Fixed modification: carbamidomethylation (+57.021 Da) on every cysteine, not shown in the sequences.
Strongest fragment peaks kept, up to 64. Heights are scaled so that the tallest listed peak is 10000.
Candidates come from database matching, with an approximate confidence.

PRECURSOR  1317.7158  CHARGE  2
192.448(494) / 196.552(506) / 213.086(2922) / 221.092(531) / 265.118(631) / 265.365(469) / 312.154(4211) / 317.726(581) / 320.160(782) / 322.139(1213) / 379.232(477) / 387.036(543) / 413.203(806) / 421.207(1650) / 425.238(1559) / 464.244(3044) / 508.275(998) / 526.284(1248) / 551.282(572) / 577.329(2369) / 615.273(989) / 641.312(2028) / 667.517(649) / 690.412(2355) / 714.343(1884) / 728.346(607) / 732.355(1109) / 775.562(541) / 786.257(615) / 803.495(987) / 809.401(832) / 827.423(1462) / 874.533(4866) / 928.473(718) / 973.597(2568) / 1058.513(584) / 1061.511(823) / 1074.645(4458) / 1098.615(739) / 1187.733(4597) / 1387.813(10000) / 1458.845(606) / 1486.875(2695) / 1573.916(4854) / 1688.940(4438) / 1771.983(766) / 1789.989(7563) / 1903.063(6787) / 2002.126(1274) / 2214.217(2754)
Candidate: VGYTPDVLTDSVAELTVALLLTTSR, very high
Molecular formula: C117H196N28O40 | Calculated monoisotopic mass: 2633.4164 Da | Error: +0.3 ppm | Intensity explained: 91% | Cleavages seen: 17 of 24 | Protein match: Glyoxylate reductase/hydroxypyruvate reductase (grhprb, A0A671UDP4) | Position in protein: 131-155 | Organism: Sparus aurata | Residues whose order the peaks leave open: V1-Y3, P5-D6, A13-E14, T22-R25
Matched peaks:
192.448(494) <?> / 196.552(506) <?> / 213.086(2922) <int PD> / 221.092(531) <int GY> / 265.118(631) <int YT> / 265.365(469) <?> / 312.154(4211) <int PDV> / 317.726(581) <?> / 320.160(782) <b(3)> / 322.139(1213) <int GYT> / 379.232(477) <?> / 387.036(543) <?> / 413.203(806) <int TPDV> / 421.207(1650) <b(4)> / 425.238(1559) <int PDVL> / 464.244(3044) <y(4)> / 508.275(998) <?> / 526.284(1248) <int PDVLT> / 551.282(572) <?> / 577.329(2369) <y(5)> / 615.273(989) <b(6)-H2O> / 641.312(2028) <int PDVLTD> / 667.517(649) <?> / 690.412(2355) <y(6)> / 714.343(1884) <b(7)-H2O> / 728.346(607) <?> / 732.355(1109) <b(7)> / 775.562(541) <?> / 786.257(615) <?> / 803.495(987) <y(7)> / 809.401(832) <?> / 827.423(1462) <b(8)-H2O> / 874.533(4866) <y(8)> / 928.473(718) <b(9)-H2O> / 973.597(2568) <y(9)> / 1058.513(584) <?> / 1061.511(823) <b(10)> / 1074.645(4458) <y(10)> / 1098.615(739) <y(21)-H2O++> / 1187.733(4597) <y(11)> / 1387.813(10000) <y(13)> / 1458.845(606) <?> / 1486.875(2695) <y(14)> / 1573.916(4854) <y(15)> / 1688.940(4438) <y(16)> / 1771.983(766) <y(17)-H2O> / 1789.989(7563) <y(17)> / 1903.063(6787) <y(18)> / 2002.126(1274) <y(19)> / 2214.217(2754) <y(21)>

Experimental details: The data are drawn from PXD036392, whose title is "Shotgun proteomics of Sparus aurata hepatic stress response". Source organism: Sparus aurata. Recorded for this sample: material: liver; trial: net handling; time: 45 days. The proteins were cleaved with trypsin. Acquired on Q Exactive.